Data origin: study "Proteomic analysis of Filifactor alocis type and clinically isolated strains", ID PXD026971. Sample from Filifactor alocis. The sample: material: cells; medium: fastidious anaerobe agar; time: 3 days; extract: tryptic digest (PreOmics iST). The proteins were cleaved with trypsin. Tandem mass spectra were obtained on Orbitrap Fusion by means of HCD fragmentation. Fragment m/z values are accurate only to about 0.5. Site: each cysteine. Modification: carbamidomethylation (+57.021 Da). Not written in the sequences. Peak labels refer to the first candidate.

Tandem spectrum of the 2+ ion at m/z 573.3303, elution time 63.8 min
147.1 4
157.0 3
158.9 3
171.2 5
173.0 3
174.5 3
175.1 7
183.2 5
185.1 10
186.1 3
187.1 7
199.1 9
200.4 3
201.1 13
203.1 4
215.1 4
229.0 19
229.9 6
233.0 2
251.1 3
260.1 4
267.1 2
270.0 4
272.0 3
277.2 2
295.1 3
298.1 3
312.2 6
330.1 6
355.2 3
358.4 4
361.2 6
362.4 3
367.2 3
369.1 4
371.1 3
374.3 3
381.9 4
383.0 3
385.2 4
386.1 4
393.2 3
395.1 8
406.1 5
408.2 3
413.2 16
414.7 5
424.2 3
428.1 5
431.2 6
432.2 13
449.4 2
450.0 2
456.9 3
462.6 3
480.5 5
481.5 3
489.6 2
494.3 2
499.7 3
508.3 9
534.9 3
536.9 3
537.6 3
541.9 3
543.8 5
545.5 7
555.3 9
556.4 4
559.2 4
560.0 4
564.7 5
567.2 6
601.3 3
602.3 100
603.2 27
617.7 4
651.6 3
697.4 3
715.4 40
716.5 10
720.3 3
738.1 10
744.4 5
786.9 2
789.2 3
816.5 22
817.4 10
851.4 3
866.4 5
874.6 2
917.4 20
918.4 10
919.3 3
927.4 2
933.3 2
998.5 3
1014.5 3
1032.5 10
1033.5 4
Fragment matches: 175.1 = y1 +R, 361.2 = y3 +SV, 432.2 = y4 +A, 602.3 = y6 +GL, 715.4 = y7 +I, 816.5 = y8 +T, 917.4 = y9 +T, 1032.5 = y10 +D, 229.0 = b2 +LD, 330.1 = b3 +T, 431.2 = b4 +T, 601.3 = b6 +IG, 1014.5 = y10-H2O, 312.2 = b3-H2O, 413.2 = b4-H2O, 201.1 = a2, 603.2 = y6 13C, 716.5 = y7 13C, 817.4 = y8 13C, 918.4 = y9 13C, 1033.5 = y10 13C
Top candidate: LDTTIGLASVR (prob. 0.99)
PTMs: none; Molecular formula: C49H88N14O17; Calculated mass: 1144.6452 Da; Cleavages seen: 9 of 10; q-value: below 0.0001; Protein match: Oligoendopeptidase, M3 family (HMPREF0389_00926, D6GQF1); Location: 50-60; Protein's organism: Filifactor alocis; Neutral mass: 1144.646 Da; Residues whose order the peaks leave open: S9-V10